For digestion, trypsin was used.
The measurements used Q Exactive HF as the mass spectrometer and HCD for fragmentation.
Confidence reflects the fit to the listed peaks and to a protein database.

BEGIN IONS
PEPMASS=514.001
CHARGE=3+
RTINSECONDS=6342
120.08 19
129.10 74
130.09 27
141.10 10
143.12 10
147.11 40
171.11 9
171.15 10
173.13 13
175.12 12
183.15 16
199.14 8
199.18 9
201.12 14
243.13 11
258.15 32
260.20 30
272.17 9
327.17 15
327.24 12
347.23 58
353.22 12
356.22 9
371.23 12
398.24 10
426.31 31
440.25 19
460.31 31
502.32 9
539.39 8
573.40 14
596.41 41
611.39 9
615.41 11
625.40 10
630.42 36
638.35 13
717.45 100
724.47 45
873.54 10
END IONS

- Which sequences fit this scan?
  KVVVIGAGVSGLISLK
Confidence: high, 99%
Also possible: none in contention

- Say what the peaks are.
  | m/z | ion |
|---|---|
| 129.10 | y1-H2O |
| 130.09 | y1-NH3 |
| 143.12 | int. IG-CO |
| 147.11 | y1 |
| 171.11 | int. IG |
| 171.15 | int. VV-CO |
| 173.13 | int. IS-CO |
| 199.14 | int. VV |
| 201.12 | int. IS |
| 258.15 | int. SGL |
| 260.20 | y2 |
| 327.24 | b3 |
| 347.23 | y3 |
| 371.23 | int. SGLI |
| 426.31 | b4 |
| 460.31 | y4 |
| 539.39 | b5 |
| 573.40 | y5 |
| 596.41 | b6 |
| 630.42 | y6 |
| 717.45 | y7 |
| 724.47 | b8 |
| 873.54 | y9 |

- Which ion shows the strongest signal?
  m/z 717.45, ion y7, the last 7 residues (SGLISLK), charge 1+.

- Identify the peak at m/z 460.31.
  mz=460.31; ion=y4; description=the last 4 residues (ISLK), charge 1+

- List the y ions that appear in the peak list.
  y1, y2, y3, y4, y5, y6, y7 and y9.